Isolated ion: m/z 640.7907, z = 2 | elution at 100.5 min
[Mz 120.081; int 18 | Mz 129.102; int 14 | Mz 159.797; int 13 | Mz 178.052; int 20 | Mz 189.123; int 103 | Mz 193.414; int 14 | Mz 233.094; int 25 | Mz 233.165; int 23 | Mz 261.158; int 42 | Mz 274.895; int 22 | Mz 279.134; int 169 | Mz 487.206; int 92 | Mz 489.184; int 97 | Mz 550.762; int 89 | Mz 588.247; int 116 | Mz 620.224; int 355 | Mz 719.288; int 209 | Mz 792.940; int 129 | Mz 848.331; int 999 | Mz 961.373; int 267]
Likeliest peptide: MTEEEVEMLVA - 99%
Modifications: none
Elemental formula: C53H89N11O21S2
Theoretical neutral mass: 1279.5676 Da
Precursor mass error: -0.6 ppm
Explained intensity: 63%
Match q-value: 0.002
Protein: Myosin light polypeptide 6 (MYL6, P60660)
Protein positions: 120-130
Organism: Homo sapiens
Precursor neutral mass: 1279.567 Da
Termini: one end was not made by the enzyme
Marked peaks:
ion	m/z
b7	848.331
b5	620.224
b6	719.288
y2	189.123
internal TEEE	489.184
b2	233.094

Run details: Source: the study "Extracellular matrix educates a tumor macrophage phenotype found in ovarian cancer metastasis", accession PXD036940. The sample material stems from Homo sapiens. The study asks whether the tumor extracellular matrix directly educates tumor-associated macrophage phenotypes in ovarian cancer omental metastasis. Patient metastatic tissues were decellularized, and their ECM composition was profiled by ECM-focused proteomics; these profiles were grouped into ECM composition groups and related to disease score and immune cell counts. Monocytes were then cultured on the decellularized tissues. The enzyme used for digestion was trypsin. The instrument used was Q Exactive.